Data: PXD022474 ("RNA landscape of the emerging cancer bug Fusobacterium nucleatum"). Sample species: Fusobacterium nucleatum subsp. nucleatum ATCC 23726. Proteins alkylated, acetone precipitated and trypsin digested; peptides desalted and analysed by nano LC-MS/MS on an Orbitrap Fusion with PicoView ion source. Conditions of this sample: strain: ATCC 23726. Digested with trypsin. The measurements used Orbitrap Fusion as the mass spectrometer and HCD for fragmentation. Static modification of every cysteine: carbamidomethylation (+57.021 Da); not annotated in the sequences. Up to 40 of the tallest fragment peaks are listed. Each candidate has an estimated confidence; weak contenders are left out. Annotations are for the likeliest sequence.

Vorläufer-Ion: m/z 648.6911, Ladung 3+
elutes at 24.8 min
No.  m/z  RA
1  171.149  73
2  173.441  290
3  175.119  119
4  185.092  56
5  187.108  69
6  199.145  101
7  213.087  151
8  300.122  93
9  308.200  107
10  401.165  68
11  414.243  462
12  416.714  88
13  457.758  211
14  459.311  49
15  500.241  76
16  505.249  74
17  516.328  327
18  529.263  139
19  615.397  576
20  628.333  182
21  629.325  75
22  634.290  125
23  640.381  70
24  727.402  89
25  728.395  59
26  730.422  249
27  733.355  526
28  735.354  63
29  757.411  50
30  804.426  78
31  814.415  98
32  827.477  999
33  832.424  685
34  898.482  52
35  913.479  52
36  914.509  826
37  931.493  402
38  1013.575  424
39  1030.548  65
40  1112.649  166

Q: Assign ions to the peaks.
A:
mz,ion
827.477,y8
914.509,y9
832.424,b8
615.397,y6
733.355,b7
414.243,y8++
1013.575,y10
931.493,b9
516.328,y5
730.422,y7
457.758,y9++
1112.649,y11
213.087,int. PD
634.290,b6
175.119,y1
308.200,y6++
199.145,int. VV
814.415,b8-H2O
300.122,int. SPD
416.714,b8++
804.426,a8
505.249,b5
171.149,int. VV-CO
187.108,int. VS
1030.548,b10
185.092,int. SP
913.479,b9-H2O
459.311,y4

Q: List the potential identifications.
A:
1) GFKGDEVVVVSPDVGGVKR	99%

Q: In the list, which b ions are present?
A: b5, b6, b7, b8, b9 and b10.